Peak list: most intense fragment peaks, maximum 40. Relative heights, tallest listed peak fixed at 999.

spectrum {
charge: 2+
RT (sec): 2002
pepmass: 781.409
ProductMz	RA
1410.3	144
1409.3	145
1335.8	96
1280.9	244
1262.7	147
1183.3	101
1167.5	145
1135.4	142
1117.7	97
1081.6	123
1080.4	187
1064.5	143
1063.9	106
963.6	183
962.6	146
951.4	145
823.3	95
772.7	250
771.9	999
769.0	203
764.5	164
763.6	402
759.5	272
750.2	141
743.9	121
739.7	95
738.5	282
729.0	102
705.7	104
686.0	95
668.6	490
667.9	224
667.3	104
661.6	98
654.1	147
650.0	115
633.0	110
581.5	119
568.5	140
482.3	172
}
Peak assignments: 482.3 y(4), 963.6 y(8), 1064.5 y(9), 1135.4 y(10), 568.5 y(10)^2+, 633.0 y(11)^2+, 668.6 y(12)^2+, 823.3 b(8), 951.4 b(9), 1080.4 b(10), 1167.5 b(11), 1262.7 b(12)-H2O, 1081.6 b(10) isotope
Candidate sequences:
#1 LLAEATSHQESIEK(+6)	99%
PTMs: a heavy SILAC label on K14 | Protein match: Nesprin-1 (Syne1, Q6ZWR6) | Residues: 5361-5374 | Order not shown by the fragments: S7-H8, I12-K14

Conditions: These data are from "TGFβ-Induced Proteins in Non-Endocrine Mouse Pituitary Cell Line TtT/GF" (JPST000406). The biological material was derived from Mus musculus. Sample conditions: strain: TtT/GF; material: cultured cells; silac mix: vehicle (light) and TGFβ (heavy); fraction: fraction 5. Proteins were cut into peptides with trypsin. Instrument: LTQ Orbitrap. MS2 resolution: low (0.5 m/z tolerance).